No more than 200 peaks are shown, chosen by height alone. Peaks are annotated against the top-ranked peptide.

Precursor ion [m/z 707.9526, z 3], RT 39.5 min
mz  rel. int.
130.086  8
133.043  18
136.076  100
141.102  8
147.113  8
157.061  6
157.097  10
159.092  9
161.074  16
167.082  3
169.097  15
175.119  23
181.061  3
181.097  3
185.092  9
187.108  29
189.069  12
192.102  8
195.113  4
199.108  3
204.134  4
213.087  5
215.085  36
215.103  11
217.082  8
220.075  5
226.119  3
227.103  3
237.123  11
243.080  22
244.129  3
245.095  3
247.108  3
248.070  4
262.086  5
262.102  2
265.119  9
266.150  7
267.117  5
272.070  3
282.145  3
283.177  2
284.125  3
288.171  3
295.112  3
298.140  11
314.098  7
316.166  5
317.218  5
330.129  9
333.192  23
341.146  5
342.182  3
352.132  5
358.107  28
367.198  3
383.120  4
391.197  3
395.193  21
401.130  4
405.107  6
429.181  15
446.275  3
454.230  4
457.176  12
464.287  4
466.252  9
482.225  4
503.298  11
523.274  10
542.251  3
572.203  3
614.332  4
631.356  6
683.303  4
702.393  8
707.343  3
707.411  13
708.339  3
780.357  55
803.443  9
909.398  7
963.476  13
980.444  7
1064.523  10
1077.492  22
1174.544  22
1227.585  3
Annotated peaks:
y1 175.119
y4 466.252
y5 523.274
y6 683.303
y7 780.357
y8 909.398
y9 980.444
y10 1077.492
y11 1174.544
b2 243.080
b3 358.107
b4 457.176
b5 572.203
a2 215.085
a4 429.181
int PPA 266.150
int SPP 282.145
int PAE 298.140
int DVD 330.129
int PPAE 395.193
int DEC(+57.02) 405.107
imm C(cam) 133.043
Call: C(+39.99)VDVDEC(+57.02)SPPAEPC(+57.02)GPGHR (favoured, 75%)
Measured neutral mass: 2120.836 Da

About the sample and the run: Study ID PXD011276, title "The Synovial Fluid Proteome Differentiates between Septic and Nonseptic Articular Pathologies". The biological source of the sample is Equus caballus. Experimental condition: material: synovial fluid; health: osteoarthritis; extract: ProteoMiner low-abundance protein enrichment, on-bead tryptic digest. Digestion enzyme: trypsin. Data were collected on Q Exactive.